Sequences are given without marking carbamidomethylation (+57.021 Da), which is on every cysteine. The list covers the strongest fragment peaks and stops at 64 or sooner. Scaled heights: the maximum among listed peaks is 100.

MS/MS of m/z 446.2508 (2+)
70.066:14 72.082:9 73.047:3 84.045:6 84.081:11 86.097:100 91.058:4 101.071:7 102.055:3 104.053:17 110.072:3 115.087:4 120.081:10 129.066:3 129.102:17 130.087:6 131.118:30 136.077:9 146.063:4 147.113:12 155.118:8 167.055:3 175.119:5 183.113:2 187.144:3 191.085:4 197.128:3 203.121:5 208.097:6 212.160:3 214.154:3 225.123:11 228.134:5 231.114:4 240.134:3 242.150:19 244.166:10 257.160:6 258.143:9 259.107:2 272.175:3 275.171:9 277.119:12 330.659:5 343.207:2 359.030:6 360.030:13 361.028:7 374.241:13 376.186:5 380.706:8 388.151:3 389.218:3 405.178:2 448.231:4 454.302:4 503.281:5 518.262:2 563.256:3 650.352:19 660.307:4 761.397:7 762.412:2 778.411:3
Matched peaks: 147.113 = y1 | 275.171 = y2 | 374.241 = y3 | 503.281 = y4 | 650.352 = y5 | 778.411 = y6 | 242.150 = b2 | 389.218 = b3 | 518.262 = b4 | 129.102 = y1-H2O | 130.087 = y1-NH3 | 257.160 = y2-H2O | 258.143 = y2-NH3 | 380.706 = y6-H2O++ | 225.123 = b2-NH3 | 214.154 = a2 | 228.134 = internal VQ | 259.107 = internal FE-H2O | 277.119 = internal FE | 376.186 = internal FEV | 405.178 = internal QFE | 72.082 = imm V | 84.045 = imm E-H2O | 84.081 = imm K-NH3 | 86.097 = imm L/I | 101.071 = imm Q | 102.055 = imm E | 120.081 = imm F
Ranking:
* LQFEVQK (99%)
Formula: C41H66N10O12; Calculated monoisotopic mass: 890.4862 Da; Mass error: +1.0 ppm; Bonds covered: 6 of 6; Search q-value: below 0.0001; Protein: Titin (Ttn, A2ASS6); Organism: Mus musculus; Precursor neutral mass: 890.487 Da

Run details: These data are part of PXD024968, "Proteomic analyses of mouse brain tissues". In terms of species, the sample is from Mus musculus. Enzymatic digestion was performed using trypsin. The mass spectrometer used was Q Exactive HF, with HCD as the fragmentation method.